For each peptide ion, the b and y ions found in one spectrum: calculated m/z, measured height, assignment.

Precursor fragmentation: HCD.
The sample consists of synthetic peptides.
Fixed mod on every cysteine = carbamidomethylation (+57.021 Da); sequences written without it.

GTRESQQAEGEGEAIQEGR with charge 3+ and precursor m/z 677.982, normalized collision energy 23
232.140,0.15 "y2" / 361.183,0.20 "y3" / 394.188,0.15 "b7++" / 429.707,0.35 "b8++" / 430.217,0.15 "y8++" / 489.242,0.70 "y4" / 494.228,0.40 "b9++" / 494.738,0.20 "y9++"
522.739,0.20 "b10++" / 523.249,0.15 "y10++" / 587.260,0.40 "b11++" / 587.770,0.25 "y11++" / 602.326,0.55 "y5" / 615.771,0.20 "b12++" / 623.289,0.10 "y12++" / 659.311,0.25 "b6"
673.363,0.75 "y6" / 680.292,0.45 "b13++" / 715.811,0.45 "b14++" / 772.353,0.20 "b15++" / 787.369,0.25 "b7" / 802.405,0.25 "y7" / 836.382,0.10 "b16++" / 858.406,0.30 "b8"
859.427,1.00 "y8" / 900.903,0.10 "b17++" / 987.449,0.35 "b9" / 988.469,0.30 "y9" / 1044.470,0.10 "b10" / 1045.491,0.65 "y10" / 1173.513,0.15 "b11" / 1174.533,0.25 "y11"
1245.571,0.05 "y12"

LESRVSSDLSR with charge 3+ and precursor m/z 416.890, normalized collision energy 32
175.119,0.12 "y1" / 243.134,0.05 "b2" / 262.151,0.06 "y2" / 375.235,0.29 "y3" / 460.251,0.02 "y8++" / 486.267,0.02 "b4" / 490.262,0.05 "y4" / 503.767,0.88 "y9++"
568.289,1.00 "y10++" / 577.294,0.07 "y5" / 664.326,0.14 "y6" / 763.394,0.10 "y7" / 874.427,0.04 "b8"

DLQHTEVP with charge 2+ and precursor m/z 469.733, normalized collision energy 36
116.071,1.00 "y1" / 215.139,0.03 "y2" / 229.118,0.05 "b2" / 357.177,0.03 "b3" / 494.236,0.11 "b4" / 595.283,0.11 "b5" / 724.326,0.15 "b6" / 823.394,0.03 "b7"

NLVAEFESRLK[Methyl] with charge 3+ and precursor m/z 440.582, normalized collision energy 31
161.128,0.06 "y1" / 228.134,0.14 "b2" / 259.176,0.08 "y4++" / 274.213,0.03 "y2" / 323.698,0.02 "y5++" / 327.203,0.05 "b3" / 397.232,0.27 "y6++" / 461.753,0.26 "y7++"
497.272,1.00 "y8++" / 517.346,0.10 "y4" / 546.806,0.74 "y9++" / 603.348,0.08 "y10++" / 646.388,0.12 "y5" / 793.457,0.23 "y6" / 922.499,0.15 "y7" / 993.536,0.11 "y8"